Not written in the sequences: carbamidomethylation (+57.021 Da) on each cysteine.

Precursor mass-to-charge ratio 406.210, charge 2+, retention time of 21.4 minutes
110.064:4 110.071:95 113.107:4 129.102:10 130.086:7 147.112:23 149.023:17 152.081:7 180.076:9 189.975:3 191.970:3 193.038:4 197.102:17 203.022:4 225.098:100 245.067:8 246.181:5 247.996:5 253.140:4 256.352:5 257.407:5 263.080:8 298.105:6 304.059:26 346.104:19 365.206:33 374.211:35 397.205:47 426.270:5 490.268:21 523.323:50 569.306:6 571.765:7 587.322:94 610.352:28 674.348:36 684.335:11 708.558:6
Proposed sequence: HSPPM[+15.9949]VK
Confidence: 99%
Modified residues: oxidation on M5
Chemical formula: C35H58N10O10S
Theoretical neutral mass: 810.4058 Da
Matched intensity: 74%
Cleavages seen: 5 of 6
From protein: Phosphoribosyl pyrophosphate synthase-associated protein 1 (PRPSAP1, Q14558)
Protein positions: 214-220
Species: Homo sapiens
Residues the ladder does not order: P4-M5
Annotation: 110.071 [Imm-H], 129.102 [y(1)-H2O], 130.086 [y(1)-NH3], 147.112 [y(1)], 197.102 [a(2)], 225.098 [b(2)], 246.181 [y(2)], 374.211 [parent-CH4SO^2], 397.205 [parent-H2O^2], 426.270 [y(4)-CH4SO], 490.268 [y(4)], 523.323 [y(5)-CH4SO], 587.322 [y(5)], 610.352 [y(6)-CH4SO], 674.348 [y(6)]

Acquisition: The sample was prepared from Homo sapiens. The digest was prepared with trypsin. The spectra were recorded with HCD fragmentation.